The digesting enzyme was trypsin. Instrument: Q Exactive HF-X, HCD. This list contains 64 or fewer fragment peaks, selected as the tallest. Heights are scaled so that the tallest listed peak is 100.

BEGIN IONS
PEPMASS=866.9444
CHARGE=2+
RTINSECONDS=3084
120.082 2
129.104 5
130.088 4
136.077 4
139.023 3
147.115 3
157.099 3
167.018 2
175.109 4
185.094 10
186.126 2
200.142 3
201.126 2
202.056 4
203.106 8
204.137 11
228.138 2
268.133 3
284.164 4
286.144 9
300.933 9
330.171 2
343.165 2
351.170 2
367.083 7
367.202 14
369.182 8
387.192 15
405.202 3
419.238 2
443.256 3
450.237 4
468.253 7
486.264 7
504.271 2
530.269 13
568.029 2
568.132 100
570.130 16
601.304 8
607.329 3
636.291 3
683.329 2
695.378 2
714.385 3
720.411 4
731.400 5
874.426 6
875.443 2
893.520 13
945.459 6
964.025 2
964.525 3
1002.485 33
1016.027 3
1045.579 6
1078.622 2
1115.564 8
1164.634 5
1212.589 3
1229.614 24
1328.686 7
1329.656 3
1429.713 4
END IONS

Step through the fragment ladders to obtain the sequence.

The neutral mass calculated from the precursor m/z 866.9444 and charge 2+ is 1731.874 Da.

y ions in order from the C-terminus, measured from water plus a proton (19.018):
y1 147.115: +128.097 = K
y2 204.137: +57.022 = G
y3 367.202: +163.065 = Y
y4 530.269: +163.067 = Y
y5 601.304: +71.035 = A
y6 714.385: +113.081 = L/I
y7 874.426: +160.041 = C(+57.02)
y8 945.459: +71.033 = A
y9 1002.485: +57.026 = G
y10 1115.564: +113.079 = L/I
y11 1229.614: +114.050 = N
y12 1328.686: +99.072 = V
Taking the last y ion from MH+ leaves 404.20 = a gap, left open

For the b series, read from the N-terminus and start from a proton (1.007):
b2 203.106: +202.099 = perhaps T + T
b4 405.202: +202.096 = a gap, perhaps A + M, or T + T
b5 504.271: +99.069 = V
b7 731.400: +227.129 = a gap, perhaps A + R, or L/I + N, or Q + V

The steps fix [202.099 Da][202.096 Da]VNLGAC[Carbamidomethyl]LAYYGK, where a mass stands for residues that they leave open. Mass does not tell L from I, so L stands for either.

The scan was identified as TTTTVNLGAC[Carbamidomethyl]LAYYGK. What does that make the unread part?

- TT: calculated 202.095, observed 202.099
- TT: calculated 202.095, observed 202.096
The peptide's calculated mass is 1731.850 Da.

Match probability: 0.99
Interpreted peaks:
m/z 1002.485: y9
m/z 1229.614: y11
m/z 387.192: b4-H2O
m/z 367.202: y3
m/z 530.269: y4
m/z 204.137: y2
m/z 185.094: b2-H2O
m/z 286.144: b3-H2O
m/z 203.106: b2
m/z 1115.564: y10
m/z 601.304: y5
m/z 486.264: b5-H2O
m/z 1328.686: y12
m/z 945.459: y8
m/z 874.426: y7
m/z 129.104: y1-H2O
m/z 731.400: b7
m/z 130.088: y1-NH3
m/z 175.109: a2
m/z 136.077: Imm-Y
m/z 147.115: y1
m/z 405.202: b4
m/z 200.142: NL-CO internal
m/z 714.385: y6
m/z 1212.589: y11-NH3
m/z 504.271: b5
m/z 186.126: y2-H2O
m/z 228.138: NL internal
m/z 201.126: TV internal